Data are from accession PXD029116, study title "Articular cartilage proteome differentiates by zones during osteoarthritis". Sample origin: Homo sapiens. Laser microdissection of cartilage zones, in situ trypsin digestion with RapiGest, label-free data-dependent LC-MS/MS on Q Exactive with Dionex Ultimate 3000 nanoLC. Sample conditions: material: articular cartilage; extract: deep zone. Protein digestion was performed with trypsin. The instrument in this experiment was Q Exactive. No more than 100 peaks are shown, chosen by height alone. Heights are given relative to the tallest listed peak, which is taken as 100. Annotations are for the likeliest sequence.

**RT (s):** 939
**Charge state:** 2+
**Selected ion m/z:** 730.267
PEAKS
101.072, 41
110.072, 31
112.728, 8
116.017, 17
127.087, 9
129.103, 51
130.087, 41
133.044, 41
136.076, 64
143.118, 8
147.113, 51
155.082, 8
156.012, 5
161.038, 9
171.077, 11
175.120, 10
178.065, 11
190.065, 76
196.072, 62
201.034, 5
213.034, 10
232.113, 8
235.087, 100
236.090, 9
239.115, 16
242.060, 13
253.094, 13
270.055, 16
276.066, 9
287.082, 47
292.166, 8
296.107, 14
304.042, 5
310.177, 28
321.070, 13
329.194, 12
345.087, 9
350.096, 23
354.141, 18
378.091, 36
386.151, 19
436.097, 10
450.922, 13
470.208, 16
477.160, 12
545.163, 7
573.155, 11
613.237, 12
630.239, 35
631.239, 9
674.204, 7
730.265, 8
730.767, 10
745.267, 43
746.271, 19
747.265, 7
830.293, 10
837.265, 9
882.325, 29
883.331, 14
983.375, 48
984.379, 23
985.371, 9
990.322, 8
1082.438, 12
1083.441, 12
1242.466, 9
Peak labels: 147.11 (y1 +K) | 310.18 (y2 +Y) | 470.21 (y3 +C[Carbamidomethyl]) | 630.24 (y4 +C[Carbamidomethyl]) | 745.27 (y5 +D) | 882.33 (y6 +H) | 983.38 (y7 +T) | 1082.44 (y8 +V) | 1242.47 (y9 +C[Carbamidomethyl]) | 378.09 (b2 +[Carbamidomethyl]-C[Carbamidomethyl]C[Carbamidomethyl]) | 477.16 (b3 +V) | 830.29 (b6 +THD) | 990.32 (b7 +C[Carbamidomethyl]) | 129.10 (y1-18) | 130.09 (y1-17) | 292.17 (y2-18) | 190.07 (a1) | 350.10 (a2) | 730.27 (precursor^2) | 239.12 (int. TH) | 253.09 (int. HD) | 276.07 (int. DC[Carbamidomethyl]) | 321.07 (int. C[Carbamidomethyl]C[Carbamidomethyl]) | 354.14 (int. THD) | 436.10 (int. DC[Carbamidomethyl]C[Carbamidomethyl]) | 573.16 (int. HDC[Carbamidomethyl]C[Carbamidomethyl]) | 110.07 (immonium H) | 133.04 (immonium C(cam)) | 136.08 (immonium Y) | 631.24 (y4 isotope) | 730.77 (precursor^2 isotope) | 746.27 (y5 isotope) | 883.33 (y6 isotope) | 984.38 (y7 isotope) | 1083.44 (y8 isotope)
Rank 1: [Carbamidomethyl]-C[Carbamidomethyl]C[Carbamidomethyl]VTHDC[Carbamidomethyl]C[Carbamidomethyl]YK (confidence 90%)
Elemental formula: C56H86N18O20S4 | Explained intensity: 62% | Bond coverage: 9 of 9 | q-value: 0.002 | From protein: Phospholipase A2, membrane associated (PLA2G2A, P14555) | Order not shown by the fragments: none